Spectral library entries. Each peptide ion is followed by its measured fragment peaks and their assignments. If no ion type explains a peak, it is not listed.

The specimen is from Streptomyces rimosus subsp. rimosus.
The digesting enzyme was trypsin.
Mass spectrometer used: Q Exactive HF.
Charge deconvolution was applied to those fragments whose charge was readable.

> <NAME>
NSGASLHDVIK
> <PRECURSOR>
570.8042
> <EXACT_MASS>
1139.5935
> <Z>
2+
mass intensity Annotation
84.082 25 imm(K-17)
86.097 42 imm(L/I)
87.056 39 a1
88.040 30 imm(D)
101.072 4 internal GA-28
110.072 23 imm(H)
129.066 20 internal GA
129.103 38 y1-18
130.087 40 y1-17
145.061 9 internal SG
147.113 79 y1
174.088 77 a2
184.073 13 b2-18
185.056 8 b2-17
202.083 93 b2
216.099 10 internal SGA
241.094 8 b3-18
242.078 12 b3-17
253.094 15 internal HD
259.105 37 b3
260.198 22 y2
306.180 3 y5^2+
312.131 3 b4-18
313.115 5 b4-17
330.142 8 b4
338.184 4 internal SLH
352.163 14 internal HDV
359.268 14 y3
366.179 4 internal LHD
382.672 4 b8-18^2+
399.162 3 b5-18
400.148 3 b5-17
417.176 3 b5
453.210 15 internal SLHD
465.246 24 internal LHDV
474.295 27 y4
593.340 3 y5-18
611.353 54 y5
724.437 26 y6
764.342 3 b8-18
765.312 6 b8-17
782.344 15 b8
811.470 80 y7
864.383 10 b9-17
881.415 14 b9
882.508 11 y8
921.514 3 y9-18
939.529 100 y9
977.469 4 b10-17
994.500 6 b10
1008.550 7 y10-18
1026.561 54 y10
//
Posterior probability: 0.99

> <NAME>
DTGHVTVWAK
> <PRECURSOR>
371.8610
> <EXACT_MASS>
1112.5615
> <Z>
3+
mass intensity Annotation
84.082 73 imm(K-17)
88.040 100 a1
101.108 8 imm(K)
110.072 100 imm(H)
129.103 89 y1-18
130.087 50 y1-17
147.113 99 y1
159.092 64 imm(W)
189.087 47 a2
194.106 15 y3-17^2+
200.139 10 y2-18
201.124 43 y2-17
217.082 11 b2
218.150 57 y2
387.203 8 y3-17
404.230 69 y3
503.299 14 y4
604.347 29 y5
703.415 29 y6
840.474 18 y7
897.499 15 y8
//
Posterior probability: 0.99

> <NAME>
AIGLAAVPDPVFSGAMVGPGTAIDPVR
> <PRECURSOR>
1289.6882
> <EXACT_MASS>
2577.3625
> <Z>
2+
mass intensity Annotation
185.129 4 b2
197.129 4 internal VP
213.088 3 internal PD
242.150 16 b3
256.165 2 internal LAA
268.166 2 internal AVP
284.197 2 internal IGL
310.140 2 internal PDP
313.188 21 internal GLAA
327.239 7 a4
339.203 3 internal AAVP
355.232 12 b4
371.241 53 y3
398.277 6 a5
409.208 5 internal VPDP
426.271 12 b5
469.314 13 a6
479.301 2 b6-18
486.268 3 y4
497.307 28 b6
556.278 3 internal PDPVF
559.290 2 internal PVFSGA
568.383 8 a7
578.368 4 b7-18
596.378 11 b7
599.355 1 y5
643.311 2 internal PDPVFS
670.392 2 y6
925.513 10 y9
965.512 1 y10-17
982.534 29 y10
1081.603 10 y11
1212.644 7 y12
1265.679 3 y13-18
1283.680 4 y13
1340.703 11 y14
1427.734 16 y15
1574.803 16 y16
1752.912 3 y18-18
1770.926 100 y18
1885.950 6 y19
1983.019 87 y20
2082.090 4 y21
2153.113 8 y22
2224.145 2 y23
//
Posterior probability: 0.99